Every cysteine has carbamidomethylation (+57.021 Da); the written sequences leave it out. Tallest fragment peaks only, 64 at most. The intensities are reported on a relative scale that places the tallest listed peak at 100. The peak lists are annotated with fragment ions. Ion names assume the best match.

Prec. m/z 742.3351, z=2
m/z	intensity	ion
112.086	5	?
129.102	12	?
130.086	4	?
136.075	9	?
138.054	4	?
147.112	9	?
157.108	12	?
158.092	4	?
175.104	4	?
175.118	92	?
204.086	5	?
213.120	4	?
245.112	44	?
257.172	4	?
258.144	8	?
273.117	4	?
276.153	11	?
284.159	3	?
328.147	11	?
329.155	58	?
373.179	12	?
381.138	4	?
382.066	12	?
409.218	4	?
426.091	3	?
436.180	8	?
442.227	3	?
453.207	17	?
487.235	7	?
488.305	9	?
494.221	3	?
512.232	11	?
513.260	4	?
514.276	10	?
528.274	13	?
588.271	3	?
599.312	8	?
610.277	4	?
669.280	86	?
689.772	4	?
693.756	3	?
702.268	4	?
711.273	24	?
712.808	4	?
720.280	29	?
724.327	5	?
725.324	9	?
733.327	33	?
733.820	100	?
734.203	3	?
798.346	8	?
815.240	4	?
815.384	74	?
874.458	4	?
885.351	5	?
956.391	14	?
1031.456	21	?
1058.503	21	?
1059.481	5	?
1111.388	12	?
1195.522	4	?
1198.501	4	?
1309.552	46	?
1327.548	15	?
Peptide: no confident match
Measured neutral mass: 1482.656 Da

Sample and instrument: Experimental condition: organism: Synechococcus; treatment: cyanophage infection. Digestion enzyme: trypsin. Spectra from Q Exactive, fragmentation method HCD.